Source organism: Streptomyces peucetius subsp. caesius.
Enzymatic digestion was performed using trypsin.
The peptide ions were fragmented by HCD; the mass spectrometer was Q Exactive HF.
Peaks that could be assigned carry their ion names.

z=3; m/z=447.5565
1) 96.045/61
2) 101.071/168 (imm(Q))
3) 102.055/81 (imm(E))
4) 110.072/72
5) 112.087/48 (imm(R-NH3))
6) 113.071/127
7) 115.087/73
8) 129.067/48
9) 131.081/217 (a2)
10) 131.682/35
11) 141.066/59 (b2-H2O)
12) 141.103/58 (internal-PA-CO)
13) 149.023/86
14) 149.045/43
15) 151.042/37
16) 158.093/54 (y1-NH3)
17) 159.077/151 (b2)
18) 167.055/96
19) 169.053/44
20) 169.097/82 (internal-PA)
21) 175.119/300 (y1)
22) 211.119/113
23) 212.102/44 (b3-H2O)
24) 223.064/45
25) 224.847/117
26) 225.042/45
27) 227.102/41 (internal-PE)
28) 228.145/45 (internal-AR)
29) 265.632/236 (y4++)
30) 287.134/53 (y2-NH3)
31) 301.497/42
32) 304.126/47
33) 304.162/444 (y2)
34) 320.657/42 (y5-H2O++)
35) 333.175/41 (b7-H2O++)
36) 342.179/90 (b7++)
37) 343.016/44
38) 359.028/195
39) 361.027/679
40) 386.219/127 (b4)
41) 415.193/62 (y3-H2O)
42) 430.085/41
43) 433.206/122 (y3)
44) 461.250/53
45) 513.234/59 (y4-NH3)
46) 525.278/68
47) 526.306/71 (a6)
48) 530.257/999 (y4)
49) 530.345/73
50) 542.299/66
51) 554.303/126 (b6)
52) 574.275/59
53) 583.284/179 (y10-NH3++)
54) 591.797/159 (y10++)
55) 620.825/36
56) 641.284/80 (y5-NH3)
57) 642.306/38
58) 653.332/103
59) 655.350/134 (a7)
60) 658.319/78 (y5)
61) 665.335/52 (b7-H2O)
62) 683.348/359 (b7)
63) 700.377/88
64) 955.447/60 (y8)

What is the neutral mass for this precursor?
The expression (m/z − 1.00728) × 3 evaluates to 1339.648 Da.

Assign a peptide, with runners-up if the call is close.
GTARPAEQPEER - confident, 99%

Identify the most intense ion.
m/z 530.257 is y4: the last 4 residues (PEER), charge 1+.

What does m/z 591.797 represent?
m/z 591.797 corresponds to y10++, i.e. the last 10 residues (ARPAEQPEER), charge 2+.

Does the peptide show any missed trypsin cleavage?
The peptide contains none.